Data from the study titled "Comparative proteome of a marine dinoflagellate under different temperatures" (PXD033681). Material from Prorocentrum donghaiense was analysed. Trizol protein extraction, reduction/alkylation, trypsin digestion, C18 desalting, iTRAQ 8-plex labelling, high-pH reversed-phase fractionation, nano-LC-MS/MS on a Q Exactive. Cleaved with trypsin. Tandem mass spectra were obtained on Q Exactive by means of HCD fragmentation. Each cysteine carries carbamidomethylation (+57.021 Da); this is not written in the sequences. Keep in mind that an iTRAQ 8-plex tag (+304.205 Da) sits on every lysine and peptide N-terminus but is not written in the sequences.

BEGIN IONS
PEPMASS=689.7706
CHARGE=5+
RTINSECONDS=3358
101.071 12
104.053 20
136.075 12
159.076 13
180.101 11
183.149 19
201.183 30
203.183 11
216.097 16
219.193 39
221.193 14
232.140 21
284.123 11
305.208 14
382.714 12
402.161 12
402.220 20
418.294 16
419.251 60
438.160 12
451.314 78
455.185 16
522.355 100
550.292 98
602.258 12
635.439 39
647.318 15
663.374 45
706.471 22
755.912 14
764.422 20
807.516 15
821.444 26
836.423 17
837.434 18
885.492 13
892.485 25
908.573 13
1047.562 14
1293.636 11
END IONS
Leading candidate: NMITGASQADVALIM[Oxidation]VPADGNFTTAIAK (high)
Backbone bonds with an ion: 13 of 27 | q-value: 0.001 | Stretches of unproven order: S7-D10, V11-F22
Peak identities: 451.314 y1; 522.355 y2; 635.439 y3; 706.471 y4; 807.516 y5; 908.573 y6; 419.251 b1; 550.292 b2; 663.374 b3; 764.422 b4; 821.444 b5; 892.485 b6; 1293.636 b10; 159.076 int(TG); 216.097 int(SQ); 284.123 int(PAD); 402.161 int(SQAD); 455.185 int(PADGN); 101.071 immonium Q; 104.053 immonium M; 305.208 tag ion